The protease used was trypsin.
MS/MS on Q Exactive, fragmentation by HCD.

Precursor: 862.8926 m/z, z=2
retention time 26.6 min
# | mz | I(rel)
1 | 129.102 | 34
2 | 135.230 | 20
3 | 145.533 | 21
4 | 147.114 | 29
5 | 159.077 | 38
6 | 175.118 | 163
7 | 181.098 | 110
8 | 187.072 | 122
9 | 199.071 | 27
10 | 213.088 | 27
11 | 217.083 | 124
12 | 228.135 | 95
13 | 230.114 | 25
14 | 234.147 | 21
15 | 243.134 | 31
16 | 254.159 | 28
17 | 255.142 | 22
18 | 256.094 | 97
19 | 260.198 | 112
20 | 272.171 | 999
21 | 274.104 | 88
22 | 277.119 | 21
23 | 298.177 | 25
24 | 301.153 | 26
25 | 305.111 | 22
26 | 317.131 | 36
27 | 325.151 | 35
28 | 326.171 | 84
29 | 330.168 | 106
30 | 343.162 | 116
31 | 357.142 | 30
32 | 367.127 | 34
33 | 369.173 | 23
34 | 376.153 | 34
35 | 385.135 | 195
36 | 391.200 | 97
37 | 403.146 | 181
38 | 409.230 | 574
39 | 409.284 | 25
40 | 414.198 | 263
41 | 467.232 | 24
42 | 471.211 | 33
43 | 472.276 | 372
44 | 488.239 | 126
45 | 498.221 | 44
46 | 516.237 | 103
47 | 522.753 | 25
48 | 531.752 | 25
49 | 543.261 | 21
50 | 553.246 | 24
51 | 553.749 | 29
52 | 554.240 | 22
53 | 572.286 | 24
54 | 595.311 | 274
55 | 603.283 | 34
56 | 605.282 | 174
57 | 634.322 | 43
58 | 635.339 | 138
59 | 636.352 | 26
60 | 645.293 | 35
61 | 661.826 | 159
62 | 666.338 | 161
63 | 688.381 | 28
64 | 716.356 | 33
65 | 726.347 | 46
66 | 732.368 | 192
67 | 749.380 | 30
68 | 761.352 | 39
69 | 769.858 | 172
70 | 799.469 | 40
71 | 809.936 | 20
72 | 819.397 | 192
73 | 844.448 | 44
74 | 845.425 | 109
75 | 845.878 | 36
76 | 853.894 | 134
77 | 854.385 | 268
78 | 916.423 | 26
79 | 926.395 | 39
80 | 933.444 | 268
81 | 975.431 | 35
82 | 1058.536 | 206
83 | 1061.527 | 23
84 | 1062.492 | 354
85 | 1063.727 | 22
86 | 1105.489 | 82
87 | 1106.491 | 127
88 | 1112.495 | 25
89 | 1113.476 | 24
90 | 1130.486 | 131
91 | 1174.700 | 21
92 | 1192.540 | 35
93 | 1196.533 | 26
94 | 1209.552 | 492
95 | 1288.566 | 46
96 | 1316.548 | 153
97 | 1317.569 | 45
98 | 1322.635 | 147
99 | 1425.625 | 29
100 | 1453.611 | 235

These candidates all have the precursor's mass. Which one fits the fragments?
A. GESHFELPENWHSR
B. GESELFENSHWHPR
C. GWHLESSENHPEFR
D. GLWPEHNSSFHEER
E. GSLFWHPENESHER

Option B, GESELFENSHWHPR.

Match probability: 99%
Labelled peaks: a2 = 159.077, y1 = 175.118, b2 = 187.072, int ES-H2O = 199.071, int ES = 217.083, int EL = 243.134, y2-NH3 = 255.142, b3-H2O = 256.094, y2 = 272.171, b3 = 274.104, int FE = 277.119, int SEL = 330.168, b4-H2O = 385.135, b4 = 403.146, y3 = 409.230, y7++ = 467.232, a5 = 488.239, b5-H2O = 498.221, b5 = 516.237, y8++ = 531.752, y4 = 595.311, y9++ = 605.282, b6-H2O = 645.293, y10++ = 661.826, y11++ = 726.347, y5 = 732.368, y12-NH3++ = 761.352, y12++ = 769.858, y6 = 819.397, prec-H2O++ = 853.894, prec-NH3++ = 854.385, y7-NH3 = 916.423, y7 = 933.444, y8 = 1062.492, b10 = 1130.486, y9-NH3 = 1192.540, y9 = 1209.552, a11 = 1288.566, b11 = 1316.548, y10 = 1322.635, a12 = 1425.625, b12 = 1453.611